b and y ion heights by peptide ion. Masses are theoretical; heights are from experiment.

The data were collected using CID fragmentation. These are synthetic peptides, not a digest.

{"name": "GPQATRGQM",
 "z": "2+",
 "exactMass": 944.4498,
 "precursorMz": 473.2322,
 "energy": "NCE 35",
 "mass": [150.058, 155.081, 278.117, 283.140, 332.166, 335.138, 354.177, 396.195, 398.707, 444.721, 455.225, 491.239, 592.287, 611.326, 663.324, 668.347, 791.383, 796.406],
 "rel": [10, 8, 3, 15, 2, 12, 27, 12, 73, 23, 72, 28, 58, 35, 100, 10, 28, 32],
 "ion": ["y1+", "b2+", "y2+", "b3+", "y6++", "y3+", "b4+", "y7++", "b8++", "y8++", "b5+", "y4+", "y5+", "b6+", "y6+", "b7+", "y7+", "b8+"]}

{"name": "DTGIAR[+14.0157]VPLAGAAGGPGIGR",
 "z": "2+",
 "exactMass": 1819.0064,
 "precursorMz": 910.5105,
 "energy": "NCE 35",
 "mass": [499.299, 556.320, 613.342, 628.341, 684.379, 727.410, 802.473, 812.437, 852.997, 883.474, 937.547, 996.559, 1008.584, 1093.611, 1136.642, 1192.680, 1207.679, 1264.701, 1321.722, 1645.902],
 "rel": [1, 1, 2, 2, 1, 2, 2, 3, 100, 3, 1, 1, 2, 30, 1, 9, 3, 2, 4, 2],
 "ion": ["y5+", "y6+", "y7+", "b6+", "y8+", "b7+", "y18++", "y10+", "y19++", "y11+", "b9+", "y12+", "b10+", "y13+", "b12+", "y14+", "b13+", "b14+", "b15+", "b19+"]}

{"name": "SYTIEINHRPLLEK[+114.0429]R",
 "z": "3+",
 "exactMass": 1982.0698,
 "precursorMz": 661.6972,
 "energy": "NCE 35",
 "mass": [251.103, 352.150, 417.257, 435.264, 513.314, 546.299, 557.786, 581.844, 594.277, 638.865, 695.407, 759.929, 783.917, 816.471, 821.404, 866.995, 869.520, 958.463],
 "rel": [4, 6, 10, 3, 9, 2, 7, 11, 2, 14, 37, 74, 6, 34, 1, 100, 11, 1],
 "ion": ["b2+", "b3+", "y2+", "y6++", "y7++", "y3+", "b9++", "y8++", "b5+", "y9++", "y10++", "y11++", "b13++", "y12++", "b7+", "y13++", "y6+", "b8+"]}

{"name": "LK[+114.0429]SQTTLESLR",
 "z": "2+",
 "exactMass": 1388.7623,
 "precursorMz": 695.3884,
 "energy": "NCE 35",
 "mass": [288.203, 356.229, 375.235, 443.261, 443.753, 504.278, 571.320, 617.362, 638.846, 672.367, 718.409, 773.415, 819.457, 886.499, 947.516, 1015.542, 1034.548, 1102.574, 1215.658],
 "rel": [2, 20, 12, 7, 1, 13, 3, 10, 35, 5, 13, 3, 18, 6, 15, 7, 100, 1, 3],
 "ion": ["y2+", "b2+", "y3+", "b3+", "b7++", "y4+", "b4+", "y5+", "y10++", "b5+", "y6+", "b6+", "y7+", "b7+", "y8+", "b8+", "y9+", "b9+", "b10+"]}

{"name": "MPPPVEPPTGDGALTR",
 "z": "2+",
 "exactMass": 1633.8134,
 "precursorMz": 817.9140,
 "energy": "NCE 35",
 "mass": [326.153, 423.206, 517.309, 651.317, 655.341, 703.867, 752.394, 984.511, 1113.553, 1118.519, 1309.675, 1406.727],
 "rel": [2, 4, 5, 10, 1, 100, 20, 27, 3, 3, 4, 15],
 "ion": ["b3+", "b4+", "y5+", "b6+", "y13++", "y14++", "y15++", "y10+", "y11+", "b11+", "y13+", "y14+"]}

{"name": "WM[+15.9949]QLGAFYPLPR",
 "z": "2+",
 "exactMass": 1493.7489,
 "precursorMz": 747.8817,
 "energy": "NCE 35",
 "mass": [272.172, 334.122, 385.256, 462.181, 482.309, 575.265, 581.324, 632.286, 645.372, 654.842, 703.323, 792.440, 850.392, 863.477, 920.499, 1013.455, 1033.583, 1110.508, 1161.641, 1223.592, 1308.677, 1320.645],
 "rel": [16, 21, 2, 14, 100, 25, 2, 5, 57, 6, 15, 44, 21, 20, 90, 35, 31, 2, 62, 18, 1, 2],
 "ion": ["y2+", "b2+", "y3+", "b3+", "y4+", "b4+", "y10++", "b5+", "y5+", "y11++", "b6+", "y6+", "b7+", "y7+", "y8+", "b8+", "y9+", "b9+", "y10+", "b10+", "y11+", "b11+"]}

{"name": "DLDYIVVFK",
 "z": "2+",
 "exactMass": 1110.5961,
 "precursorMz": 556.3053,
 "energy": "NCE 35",
 "mass": [229.118, 294.181, 344.145, 384.736, 393.250, 442.250, 492.318, 498.792, 507.209, 605.402, 620.293, 719.361, 768.465, 818.429, 883.492, 965.498],
 "rel": [29, 13, 24, 6, 18, 4, 29, 4, 17, 34, 15, 13, 42, 10, 100, 7],
 "ion": ["b2+", "y2+", "b3+", "y6++", "y3+", "y7++", "y4+", "y8++", "b4+", "y5+", "b5+", "b6+", "y6+", "b7+", "y7+", "b8+"]}

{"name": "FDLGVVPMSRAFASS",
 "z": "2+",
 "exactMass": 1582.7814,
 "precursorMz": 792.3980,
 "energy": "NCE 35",
 "mass": [433.208, 532.277, 587.308, 604.808, 631.345, 638.326, 660.842, 696.361, 725.358, 739.877, 856.398, 859.438, 953.451, 1052.519, 1102.571, 1151.588, 1173.609, 1208.609, 1320.677, 1321.693, 1391.714],
 "rel": [1, 14, 2, 2, 29, 3, 7, 19, 4, 16, 1, 1, 100, 36, 2, 2, 4, 3, 5, 4, 2],
 "ion": ["b4+", "b5+", "b11++", "y12++", "b6+", "y6+", "b12++", "b13++", "y7+", "b14++", "y8+", "b8+", "y9+", "y10+", "b10+", "y11+", "b11+", "y12+", "b12+", "y13+", "b13+"]}

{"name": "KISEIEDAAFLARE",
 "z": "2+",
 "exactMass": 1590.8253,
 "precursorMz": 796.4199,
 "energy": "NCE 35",
 "mass": [242.186, 304.162, 329.218, 375.199, 458.261, 479.248, 488.283, 571.345, 609.324, 632.314, 635.351, 644.843, 700.388, 706.388, 722.893, 732.372, 777.425, 815.415, 886.452, 892.452, 957.489, 1021.495, 1104.557, 1134.579, 1217.641, 1263.622, 1288.678, 1350.654, 1463.738],
 "rel": [4, 6, 3, 15, 5, 1, 24, 18, 1, 2, 41, 2, 20, 37, 53, 22, 98, 41, 13, 58, 20, 100, 17, 50, 15, 18, 9, 98, 30],
 "ion": ["b2+", "y2+", "b3+", "y3+", "b4+", "b9++", "y4+", "b5+", "b11++", "y11++", "y5+", "b12++", "b6+", "y6+", "b13++", "y13++", "y7+", "b7+", "b8+", "y8+", "b9+", "y9+", "b10+", "y10+", "b11+", "y11+", "b12+", "y12+", "y13+"]}

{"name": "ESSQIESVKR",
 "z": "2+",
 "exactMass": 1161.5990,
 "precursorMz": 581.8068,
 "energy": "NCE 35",
 "mass": [175.119, 303.214, 402.282, 432.173, 473.769, 489.314, 517.285, 545.257, 618.357, 731.441, 859.500, 860.400, 946.532],
 "rel": [6, 18, 12, 6, 65, 53, 59, 6, 100, 53, 12, 6, 6],
 "ion": ["y1+", "y2+", "y3+", "b4+", "y8++", "y4+", "y9++", "b5+", "y5+", "y6+", "y7+", "b8+", "y8+"]}

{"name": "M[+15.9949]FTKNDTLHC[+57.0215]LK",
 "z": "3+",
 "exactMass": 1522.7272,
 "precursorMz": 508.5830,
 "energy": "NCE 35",
 "mass": [147.113, 279.147, 295.111, 335.689, 377.165, 386.213, 396.159, 420.228, 427.689, 443.726, 484.231, 500.748, 552.761, 557.286, 564.795, 615.319, 632.776, 638.297, 670.370, 688.853, 753.324, 771.418, 854.371, 886.445, 967.455],
 "rel": [5, 36, 14, 23, 9, 82, 9, 27, 23, 23, 14, 14, 14, 100, 23, 100, 18, 5, 32, 59, 41, 9, 23, 5, 9],
 "ion": ["y1+", "y4++", "b2+", "y5++", "b6++", "y6++", "b3+", "y3+", "b7++", "y7++", "b8++", "y8++", "b9++", "y4+", "y9++", "y10++", "b10++", "b5+", "y5+", "y11++", "b6+", "y6+", "b7+", "y7+", "b8+"]}

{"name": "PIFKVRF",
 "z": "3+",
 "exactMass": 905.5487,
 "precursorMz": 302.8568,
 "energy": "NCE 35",
 "mass": [166.086, 211.144, 243.657, 275.179, 293.192, 322.187, 348.713, 358.213, 371.242, 405.255, 421.256, 549.351],
 "rel": [9, 26, 11, 14, 6, 17, 77, 6, 6, 100, 29, 14],
 "ion": ["y1+", "b2+", "b4++", "y4++", "b5++", "y2+", "y5++", "b3+", "b6++", "y6++", "y3+", "y4+"]}